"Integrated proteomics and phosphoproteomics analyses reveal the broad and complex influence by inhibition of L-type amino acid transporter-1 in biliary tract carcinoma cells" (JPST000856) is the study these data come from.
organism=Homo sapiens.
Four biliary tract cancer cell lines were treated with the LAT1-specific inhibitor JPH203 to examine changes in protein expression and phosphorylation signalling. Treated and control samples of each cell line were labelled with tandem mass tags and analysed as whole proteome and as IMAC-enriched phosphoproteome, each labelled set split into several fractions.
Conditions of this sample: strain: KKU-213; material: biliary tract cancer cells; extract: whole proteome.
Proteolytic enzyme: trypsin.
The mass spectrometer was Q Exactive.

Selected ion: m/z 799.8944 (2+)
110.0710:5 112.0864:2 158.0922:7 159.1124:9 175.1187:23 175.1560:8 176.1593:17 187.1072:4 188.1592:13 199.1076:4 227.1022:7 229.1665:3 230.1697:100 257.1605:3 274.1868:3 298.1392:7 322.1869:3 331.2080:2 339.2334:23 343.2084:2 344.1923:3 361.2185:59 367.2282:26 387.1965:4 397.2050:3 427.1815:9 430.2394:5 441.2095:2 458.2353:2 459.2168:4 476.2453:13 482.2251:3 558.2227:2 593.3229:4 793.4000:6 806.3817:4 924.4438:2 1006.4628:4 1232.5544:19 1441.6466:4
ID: (+229.16)-HPEAEMAQN(+0.98)SVR
Conf.: 99%
Next best: none
PTMs: a TMT 6/10/11-plex tag on the N-terminus and deamidation on N9
Molecular formula: C63[13C]4H108N19[15N]O23S
Calculated mass: 1597.7721 Da
Precursor mass error: +1.3 ppm
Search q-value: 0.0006
Source protein: Junction plakoglobin (JUP, P14923)
Position in protein: 466-477
Measured neutral mass: 1597.774 Da
Ions assigned:
110.0710 → H immonium
112.0864 → R-NH3 immonium
158.0922 → y1-NH3
159.1124 → internal SV-CO
175.1187 → y1
187.1072 → internal SV
199.1076 → internal PE-CO
227.1022 → internal PE
230.1697 → tag ion
257.1605 → y2-NH3
274.1868 → y2
298.1392 → internal PEA
339.2334 → a1
343.2084 → y3-H2O
344.1923 → y3-NH3
361.2185 → y3
367.2282 → b1
427.1815 → internal PEAE
458.2353 → y4-H2O
459.2168 → y4-NH3
476.2453 → y4
558.2227 → internal PEAEM
593.3229 → b3
793.4000 → b5
806.3817 → y7
924.4438 → b6
1006.4628 → y9
1232.5544 → y11